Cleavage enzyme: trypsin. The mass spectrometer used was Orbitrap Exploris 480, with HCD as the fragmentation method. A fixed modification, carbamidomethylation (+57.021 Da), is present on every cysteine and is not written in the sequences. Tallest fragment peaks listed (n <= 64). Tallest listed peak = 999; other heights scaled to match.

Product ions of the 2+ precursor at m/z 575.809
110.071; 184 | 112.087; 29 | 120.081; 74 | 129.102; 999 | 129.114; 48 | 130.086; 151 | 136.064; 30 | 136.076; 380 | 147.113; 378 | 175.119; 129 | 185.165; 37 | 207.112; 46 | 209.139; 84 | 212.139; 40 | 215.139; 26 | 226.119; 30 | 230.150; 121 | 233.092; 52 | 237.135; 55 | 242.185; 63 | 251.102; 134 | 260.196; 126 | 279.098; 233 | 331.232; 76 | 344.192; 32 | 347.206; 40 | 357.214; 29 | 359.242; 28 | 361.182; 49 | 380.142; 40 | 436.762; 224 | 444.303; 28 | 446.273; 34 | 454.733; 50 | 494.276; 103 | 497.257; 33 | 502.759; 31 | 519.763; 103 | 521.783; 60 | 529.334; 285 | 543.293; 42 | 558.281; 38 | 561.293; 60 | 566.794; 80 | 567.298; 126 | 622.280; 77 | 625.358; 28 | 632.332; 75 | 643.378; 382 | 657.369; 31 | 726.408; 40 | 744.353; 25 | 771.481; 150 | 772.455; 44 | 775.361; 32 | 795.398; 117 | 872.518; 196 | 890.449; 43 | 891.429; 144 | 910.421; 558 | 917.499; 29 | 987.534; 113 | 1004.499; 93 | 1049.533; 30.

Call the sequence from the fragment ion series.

With m/z 575.809 and charge 2+, the precursor has a neutral mass of 1149.603 Da.

The y series goes from the C-terminus, and its starting value is water plus a proton (19.018):
y1 147.113: +128.095 = K
y2 260.196: +113.083 = L/I
y3 331.232: +71.036 = A
y5 529.334: +198.102 = perhaps P + T (order unknown)
y6 643.378: +114.044 = N
y7 771.481: +128.103 = K
y8 872.518: +101.037 = T
y9 987.534: +115.016 = D
Last y ion to MH+: 163.08 = Y

The b-ion series, read from the N-terminus, with a start of 1.007 (one proton):
b2 279.098: +278.091 = perhaps D + Y, or F + M, or M + M(+15.99) (order unknown)
b3 380.142: +101.044 = T
b5 622.280: +242.138 = perhaps E + L/I, or K + N (order unknown)
b(n) 891.429: +269.149 = a gap that this step does not resolve
b(n) 1004.499: +113.070 = L/I
What is left from the last b ion to MH+ less water: 128.10 = K

The steps fix YDTKN<gap 198.102>ALK, where a mass stands for residues that they leave open. L is written for L/I.

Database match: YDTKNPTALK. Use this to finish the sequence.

PT weighs 198.100, for the gap of 198.102.
Peptide mass: 1149.603 Da (calculated).

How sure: near certain
Fragment annotation: y1-H2O (129.102), y1-NH3 (130.086), immonium Y (136.076), y1 (147.113), internal TK-H2O (212.139), internal TK (230.150), y2-H2O (242.185), a2 (251.102), y2 (260.196), b2 (279.098), y3 (331.232), internal TKN (344.192), b3 (380.142), y8++ (436.762), y9++ (494.276), b9++ (502.759), y5 (529.334), p-H2O++ (566.794), p-NH3++ (567.298), b5 (622.280), y6-H2O (625.358), y6 (643.378), y7 (771.481), y8 (872.518), b8 (891.429), y9 (987.534), b9 (1004.499)